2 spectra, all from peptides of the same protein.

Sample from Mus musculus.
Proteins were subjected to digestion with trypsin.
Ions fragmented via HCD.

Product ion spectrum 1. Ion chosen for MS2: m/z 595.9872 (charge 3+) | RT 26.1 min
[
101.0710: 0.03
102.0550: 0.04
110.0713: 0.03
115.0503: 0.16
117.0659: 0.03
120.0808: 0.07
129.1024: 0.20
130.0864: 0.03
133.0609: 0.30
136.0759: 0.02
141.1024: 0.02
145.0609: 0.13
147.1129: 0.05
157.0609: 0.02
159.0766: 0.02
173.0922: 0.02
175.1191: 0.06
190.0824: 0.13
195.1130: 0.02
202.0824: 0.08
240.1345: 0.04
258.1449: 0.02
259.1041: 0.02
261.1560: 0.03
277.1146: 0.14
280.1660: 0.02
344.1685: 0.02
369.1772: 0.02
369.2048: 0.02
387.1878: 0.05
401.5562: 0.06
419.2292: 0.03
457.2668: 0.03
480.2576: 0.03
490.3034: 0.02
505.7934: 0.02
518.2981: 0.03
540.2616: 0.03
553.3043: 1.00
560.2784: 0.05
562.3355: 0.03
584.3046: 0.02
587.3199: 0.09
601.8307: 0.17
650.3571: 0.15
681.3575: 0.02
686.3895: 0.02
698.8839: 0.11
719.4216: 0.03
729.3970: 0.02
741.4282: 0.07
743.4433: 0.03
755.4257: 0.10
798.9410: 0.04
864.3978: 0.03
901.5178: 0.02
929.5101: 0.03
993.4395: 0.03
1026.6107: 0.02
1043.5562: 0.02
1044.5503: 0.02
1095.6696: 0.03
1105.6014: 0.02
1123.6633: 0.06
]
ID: KEEPPSLRPAPPPISGGG (prob. 99%)
Peak annotations: 553.3043 is b10²⁺, 133.0609 is y2, 601.8307 is b11²⁺, 115.0503 is y2-H2O, 650.3571 is b12²⁺, 277.1146 is y4, 145.0609 is internal SG, 190.0824 is y3, 698.8839 is b13²⁺, 755.4257 is b14²⁺, 202.0824 is internal SGG, 387.1878 is b3, 102.0550 is imm(E), 798.9410 is b15²⁺, 240.1345 is b2-H2O, 117.0659 is internal SG-CO, 681.3575 is y8, 1105.6014 is b10, 369.1772 is b3-H2O, 259.1041 is y4-H2O, 195.1130 is internal PP, 584.3046 is y7, 258.1449 is b2

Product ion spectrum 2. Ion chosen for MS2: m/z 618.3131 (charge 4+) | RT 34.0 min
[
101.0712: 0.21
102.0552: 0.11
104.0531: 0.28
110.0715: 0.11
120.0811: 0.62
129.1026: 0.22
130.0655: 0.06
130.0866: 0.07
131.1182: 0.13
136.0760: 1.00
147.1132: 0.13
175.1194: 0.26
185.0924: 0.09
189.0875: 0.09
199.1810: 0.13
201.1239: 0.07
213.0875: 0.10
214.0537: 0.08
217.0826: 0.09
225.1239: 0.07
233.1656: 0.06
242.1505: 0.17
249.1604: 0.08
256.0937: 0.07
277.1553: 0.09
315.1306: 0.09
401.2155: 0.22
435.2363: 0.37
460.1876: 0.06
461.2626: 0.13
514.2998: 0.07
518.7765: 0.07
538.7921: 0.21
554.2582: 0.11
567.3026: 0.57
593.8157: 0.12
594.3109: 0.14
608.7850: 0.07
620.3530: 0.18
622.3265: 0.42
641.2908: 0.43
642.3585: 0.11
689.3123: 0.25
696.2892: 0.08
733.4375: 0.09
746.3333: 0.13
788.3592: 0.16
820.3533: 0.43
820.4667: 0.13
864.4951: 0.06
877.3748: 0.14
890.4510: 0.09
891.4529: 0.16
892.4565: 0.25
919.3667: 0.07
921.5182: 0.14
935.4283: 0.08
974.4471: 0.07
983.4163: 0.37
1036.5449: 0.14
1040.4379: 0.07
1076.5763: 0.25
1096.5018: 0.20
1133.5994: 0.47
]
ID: KGGETSEMYLIQPDTSIK[Carbamidomethyl]PYR (prob. 90%)
Peak annotations: 136.0760 is imm(Y), 567.3026 is y9²⁺, 1133.5994 is y9, 820.3533 is b8, 622.3265 is y10-H2O²⁺, 983.4163 is b9, 435.2363 is y3, 104.0531 is imm(M), 175.1194 is y1, 689.3123 is b7, 101.0712 is imm(Q), 1096.5018 is b10, 620.3530 is y4, 242.1505 is internal IQ, 1036.5449 is y8, 921.5182 is y7, 820.4667 is y6, 461.2626 is y7²⁺, 102.0552 is imm(E), 213.0875 is internal PD, 277.1553 is internal YL, 733.4375 is y5, 189.0875 is internal TS, 217.0826 is internal SE, 185.0924 is internal PD-CO, 249.1604 is internal YL-CO, 518.7765 is y8²⁺, 201.1239 is internal SI

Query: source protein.
Fibrinogen beta chain (Fgb, Q8K0E8).

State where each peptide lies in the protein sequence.
KEEPPSLRPAPPPISGGG (43-60), KGGETSEMYLIQPDTSIKPYR (237-257).

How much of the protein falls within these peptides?
39 out of 481 residues (8%).